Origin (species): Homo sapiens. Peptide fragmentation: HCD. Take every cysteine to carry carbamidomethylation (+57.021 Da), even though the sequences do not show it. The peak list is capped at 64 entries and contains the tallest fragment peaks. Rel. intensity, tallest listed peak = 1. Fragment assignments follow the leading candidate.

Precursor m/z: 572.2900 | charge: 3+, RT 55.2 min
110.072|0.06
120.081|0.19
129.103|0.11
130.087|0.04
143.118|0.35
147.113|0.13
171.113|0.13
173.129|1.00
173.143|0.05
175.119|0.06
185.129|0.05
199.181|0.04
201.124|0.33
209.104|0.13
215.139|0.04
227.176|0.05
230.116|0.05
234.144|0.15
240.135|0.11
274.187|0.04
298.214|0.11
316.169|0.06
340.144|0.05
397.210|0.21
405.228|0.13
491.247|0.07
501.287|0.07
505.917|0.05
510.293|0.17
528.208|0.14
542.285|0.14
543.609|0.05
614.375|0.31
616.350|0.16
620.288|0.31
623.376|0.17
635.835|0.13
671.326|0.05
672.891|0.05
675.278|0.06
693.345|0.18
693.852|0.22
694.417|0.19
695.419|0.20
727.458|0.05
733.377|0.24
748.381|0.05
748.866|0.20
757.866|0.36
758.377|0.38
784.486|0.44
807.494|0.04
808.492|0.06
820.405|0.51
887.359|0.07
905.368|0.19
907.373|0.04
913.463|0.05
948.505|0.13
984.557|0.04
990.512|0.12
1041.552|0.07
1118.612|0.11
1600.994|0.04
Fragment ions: 175.119 -> y1, 274.187 -> y2, 405.228 -> y3, 542.285 -> y4, 671.326 -> y5, 913.463 -> y7, 1041.552 -> y8, 635.835 -> y10^2, 693.345 -> y11^2, 757.866 -> y12^2, 201.124 -> b2, 748.866 -> y12-H2O^2, 173.129 -> a2, 110.072 -> imm. H, 693.852 -> y11^2+i
Candidate: SLEDTQKELEHMVR
Certainty: confident
Calculated monoisotopic mass: 1713.8356 Da
Matched intensity: 32%
Bond coverage: 10 of 13
Protein: D-aminoacyl-tRNA deacylase 1 (DTD1, Q8TEA8)
Precursor neutral mass: 1713.848 Da
Residues the ladder does not order: S1-L2, T5-Q6, E8-L9